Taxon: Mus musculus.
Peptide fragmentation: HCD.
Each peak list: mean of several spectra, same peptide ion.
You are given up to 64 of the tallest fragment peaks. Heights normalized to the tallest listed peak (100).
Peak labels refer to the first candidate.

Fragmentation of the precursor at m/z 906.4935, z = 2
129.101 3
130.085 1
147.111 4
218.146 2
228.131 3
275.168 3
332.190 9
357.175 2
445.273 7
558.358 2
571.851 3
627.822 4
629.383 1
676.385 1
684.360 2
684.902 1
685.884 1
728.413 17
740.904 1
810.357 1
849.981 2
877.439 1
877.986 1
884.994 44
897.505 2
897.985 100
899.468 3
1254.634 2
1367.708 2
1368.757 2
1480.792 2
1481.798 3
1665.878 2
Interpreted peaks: parent-NH3++ at 897.99 | y3 at 332.19 | y4 at 445.27 | b12++ at 627.82 | y2 at 275.17 | b14 13C at 1481.80 | int QV at 228.13 | b12 at 1254.63 | parent-H2O++ at 897.51 | b14 at 1480.79 | b13 at 1367.71 | b13++ at 684.36 | b16 at 1665.88 | y5 at 558.36 | b14++ at 740.90 | y6 at 629.38
Rank 1: SQEGRPMQVIGALIGKQ (good)
Molecular formula: C77H134N24O24S
Theoretical neutral mass: 1810.9724 Da
Intensity explained: 62%
Bonds covered: 6 of 16
Taxon: Mus musculus
Order not shown by the fragments: S1-G11